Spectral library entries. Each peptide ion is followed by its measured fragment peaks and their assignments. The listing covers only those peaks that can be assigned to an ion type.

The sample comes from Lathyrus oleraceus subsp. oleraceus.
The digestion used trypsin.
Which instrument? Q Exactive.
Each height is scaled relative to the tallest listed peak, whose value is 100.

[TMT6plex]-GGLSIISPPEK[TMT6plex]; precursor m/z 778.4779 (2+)
157.097 3 internal-SP-CO
185.092 3 internal-SP
201.124 2 internal-LS
230.170 51 intact tag
259.197 5 a1
264.134 2 internal-SPP-H2O
282.144 2 internal-SPP
287.192 10 b1
316.217 6 a2
324.156 4 internal-PPE
344.213 22 b2
376.276 33 y1
411.186 2 internal-SPPE
429.303 21 a3
457.297 32 b3
487.308 2 y2-H2O
505.318 5 y2
516.334 14 a4
526.319 13 b4-H2O
544.330 82 b4
602.371 39 y3
629.419 36 a5
639.402 13 b5-H2O
657.413 62 b5
699.424 100 y4
742.503 9 a6
769.970 2 precursor-NH3++
770.497 43 b6
786.456 36 y5
829.534 7 a7
839.521 13 b7-H2O
857.529 34 b7
899.540 6 y6
1012.625 3 y7
1555.945 44 precursor
Certainty: 99%